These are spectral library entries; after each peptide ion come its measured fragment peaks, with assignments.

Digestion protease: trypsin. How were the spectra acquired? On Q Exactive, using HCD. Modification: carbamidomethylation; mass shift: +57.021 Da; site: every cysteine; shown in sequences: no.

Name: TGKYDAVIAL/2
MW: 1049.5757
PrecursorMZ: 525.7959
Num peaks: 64
183.149 4
185.093 5
185.129 18 y2-H2O
186.124 14 internal GK
187.109 3
201.123 4
203.139 57 y2
203.158 3
215.140 3
219.150 17
237.123 3
247.145 3
251.150 3
269.161 6 b3-H2O
279.099 11 internal YD
279.139 3
286.141 5 internal DAV
287.173 10 b3
288.204 39
350.135 20 internal YDA
354.189 10
358.209 12
366.177 3
368.231 3
400.259 3
421.209 6
422.242 3 a4
432.223 4 b4-H2O
449.204 11 internal YDAV
450.236 14 b4
457.276 5
461.221 6
473.239 3
478.232 4 internal KYDA
519.647 3
547.252 4 b5-H2O
549.303 12
565.265 25 b5
566.254 3
572.300 9
577.302 15
605.560 3
608.305 5 a6
618.290 4 b6-H2O
619.315 4
634.320 10
636.300 55 b6
653.375 11
658.297 3
685.383 3
689.349 3
690.358 6
707.368 19
709.433 4
717.355 17 b7-H2O
735.237 3
735.367 100 b7
782.418 5
802.415 3
848.458 9 b8
921.422 4
945.477 6
1046.527 5
1047.543 3
P(correct): 0.99